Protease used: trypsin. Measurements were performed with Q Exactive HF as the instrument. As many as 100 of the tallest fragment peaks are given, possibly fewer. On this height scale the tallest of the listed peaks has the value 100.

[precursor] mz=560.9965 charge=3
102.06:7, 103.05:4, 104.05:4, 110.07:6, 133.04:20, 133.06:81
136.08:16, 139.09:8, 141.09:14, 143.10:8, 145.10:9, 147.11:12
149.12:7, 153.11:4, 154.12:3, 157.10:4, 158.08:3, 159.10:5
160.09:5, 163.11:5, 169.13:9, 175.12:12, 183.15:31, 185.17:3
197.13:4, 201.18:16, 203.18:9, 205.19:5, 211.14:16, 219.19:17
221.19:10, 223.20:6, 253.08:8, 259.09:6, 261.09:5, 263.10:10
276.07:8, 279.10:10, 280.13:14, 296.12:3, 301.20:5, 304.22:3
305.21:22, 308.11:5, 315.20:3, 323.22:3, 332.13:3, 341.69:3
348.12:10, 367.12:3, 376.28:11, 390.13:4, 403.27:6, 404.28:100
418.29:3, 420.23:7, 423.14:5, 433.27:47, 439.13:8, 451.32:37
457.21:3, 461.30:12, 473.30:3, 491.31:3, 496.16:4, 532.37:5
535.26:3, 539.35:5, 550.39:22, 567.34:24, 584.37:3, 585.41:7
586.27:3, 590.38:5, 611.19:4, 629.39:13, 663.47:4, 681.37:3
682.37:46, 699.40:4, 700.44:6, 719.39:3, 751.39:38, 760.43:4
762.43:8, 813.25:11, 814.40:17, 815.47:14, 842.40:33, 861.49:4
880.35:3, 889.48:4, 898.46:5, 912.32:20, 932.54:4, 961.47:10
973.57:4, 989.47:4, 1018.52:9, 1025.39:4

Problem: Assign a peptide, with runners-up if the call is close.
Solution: (+304.21)-QPVMEEIVK(+304.21)
Probability correct: 99%

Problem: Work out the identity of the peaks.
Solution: 451.32 y1, 550.39 y2, 663.47 y3, 433.27 b1, 629.39 b3, 760.43 b4, 889.48 b5, 1018.52 b6, 532.37 y2-18, 102.06 immonium E, 104.05 immonium M

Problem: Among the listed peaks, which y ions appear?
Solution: y1, y2 and y3.

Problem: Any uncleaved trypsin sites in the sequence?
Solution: None present.

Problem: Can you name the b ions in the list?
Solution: b1, b3, b4, b5 and b6.